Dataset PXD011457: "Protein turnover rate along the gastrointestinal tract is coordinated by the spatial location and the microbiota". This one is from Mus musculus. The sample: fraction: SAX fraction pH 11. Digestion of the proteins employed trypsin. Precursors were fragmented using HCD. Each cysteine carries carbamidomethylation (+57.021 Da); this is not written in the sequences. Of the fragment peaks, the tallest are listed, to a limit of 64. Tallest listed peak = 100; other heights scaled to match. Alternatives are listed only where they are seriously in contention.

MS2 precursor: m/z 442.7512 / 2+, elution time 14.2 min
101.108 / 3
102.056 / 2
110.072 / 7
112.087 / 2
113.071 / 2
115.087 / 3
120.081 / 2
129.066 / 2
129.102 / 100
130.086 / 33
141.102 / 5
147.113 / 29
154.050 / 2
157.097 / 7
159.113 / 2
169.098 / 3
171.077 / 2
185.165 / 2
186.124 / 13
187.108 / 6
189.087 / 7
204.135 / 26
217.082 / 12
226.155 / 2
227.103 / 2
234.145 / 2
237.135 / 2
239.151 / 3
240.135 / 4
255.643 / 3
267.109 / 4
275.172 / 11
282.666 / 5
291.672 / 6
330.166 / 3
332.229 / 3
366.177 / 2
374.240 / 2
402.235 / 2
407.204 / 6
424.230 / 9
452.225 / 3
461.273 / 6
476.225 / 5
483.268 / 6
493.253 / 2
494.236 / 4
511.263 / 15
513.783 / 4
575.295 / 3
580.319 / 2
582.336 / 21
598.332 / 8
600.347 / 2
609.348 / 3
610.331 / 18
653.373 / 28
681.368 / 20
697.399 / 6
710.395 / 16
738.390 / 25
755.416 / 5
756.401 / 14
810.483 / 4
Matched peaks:
y1 +K: 147.113
y2 +G: 204.135
y3 +A: 275.172
y4 +V: 374.240
y5 +S: 461.273
b4: 424.230
b5 +S: 511.263
b6 +V: 610.331
b7 +A: 681.368
b8 +G: 738.390
y1-H2O: 129.102
y1-NH3: 130.086
y2-H2O: 186.124
y2-NH3: 187.108
y6-NH3: 600.347
b4-NH3: 407.204
b5-H2O: 493.253
b5-NH3: 494.236
a3: 240.135
a5: 483.268
a6: 582.336
a7: 653.373
a8: 710.395
immonium K: 101.108
immonium R-NH3: 112.087
Peptide call: [Gln->pyro-Glu]-QGVRSVAGK
Probability: 0.99
Chemical formula: C37H65N13O12; Precursor error: +0.3 ppm; Matched intensity: 72%; Bond coverage: 5 of 8; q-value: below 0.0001; Protein: ADP-ribosylation factor GTPase-activating protein 3 (Arfgap3, Q9D8S3); Protein's organism: Mus musculus